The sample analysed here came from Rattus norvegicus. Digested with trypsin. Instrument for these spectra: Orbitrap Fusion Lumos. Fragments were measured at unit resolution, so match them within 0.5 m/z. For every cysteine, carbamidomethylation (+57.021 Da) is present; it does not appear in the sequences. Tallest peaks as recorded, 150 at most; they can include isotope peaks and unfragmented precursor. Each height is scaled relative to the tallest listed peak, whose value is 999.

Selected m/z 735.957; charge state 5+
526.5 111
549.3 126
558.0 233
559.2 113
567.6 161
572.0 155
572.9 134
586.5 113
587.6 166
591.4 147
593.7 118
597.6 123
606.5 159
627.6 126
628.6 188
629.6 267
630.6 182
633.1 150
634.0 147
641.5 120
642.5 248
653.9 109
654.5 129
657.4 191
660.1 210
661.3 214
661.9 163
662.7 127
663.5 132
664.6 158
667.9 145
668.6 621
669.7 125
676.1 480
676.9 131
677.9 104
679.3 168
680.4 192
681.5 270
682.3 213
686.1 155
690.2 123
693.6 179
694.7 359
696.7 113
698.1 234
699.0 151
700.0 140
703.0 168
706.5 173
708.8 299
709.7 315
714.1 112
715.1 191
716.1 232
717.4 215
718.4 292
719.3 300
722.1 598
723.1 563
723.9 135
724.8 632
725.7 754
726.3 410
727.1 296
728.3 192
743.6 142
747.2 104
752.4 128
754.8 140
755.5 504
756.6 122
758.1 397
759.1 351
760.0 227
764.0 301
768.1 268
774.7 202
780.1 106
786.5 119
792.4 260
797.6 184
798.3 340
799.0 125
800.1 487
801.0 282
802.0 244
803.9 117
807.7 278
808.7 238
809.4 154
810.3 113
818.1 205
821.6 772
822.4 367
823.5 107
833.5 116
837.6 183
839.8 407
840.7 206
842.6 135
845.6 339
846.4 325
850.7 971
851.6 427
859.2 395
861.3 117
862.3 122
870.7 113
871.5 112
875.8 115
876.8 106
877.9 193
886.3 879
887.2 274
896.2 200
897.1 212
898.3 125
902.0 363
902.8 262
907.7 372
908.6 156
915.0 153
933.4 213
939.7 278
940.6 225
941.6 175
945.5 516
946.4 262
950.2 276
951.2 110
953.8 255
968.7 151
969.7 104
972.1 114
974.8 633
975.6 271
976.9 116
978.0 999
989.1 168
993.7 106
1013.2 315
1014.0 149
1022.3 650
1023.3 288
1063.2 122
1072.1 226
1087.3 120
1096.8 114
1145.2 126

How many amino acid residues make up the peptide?
Its length is 32 residues.

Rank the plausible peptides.
LSKAEILSNWNMFVGSQATNYGEDLTRHHDEL
How sure: 99%

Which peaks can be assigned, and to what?
y(17)++ = 993.7, y(18)++ +G = 1022.3, y(20)++ +FV = 1145.2, y(20)+++ = 764.0, b(7) = 755.5, y(23)+++ or y(7) = 907.7, b(7) isotope = 756.6

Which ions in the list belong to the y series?
y17, y18 and y20.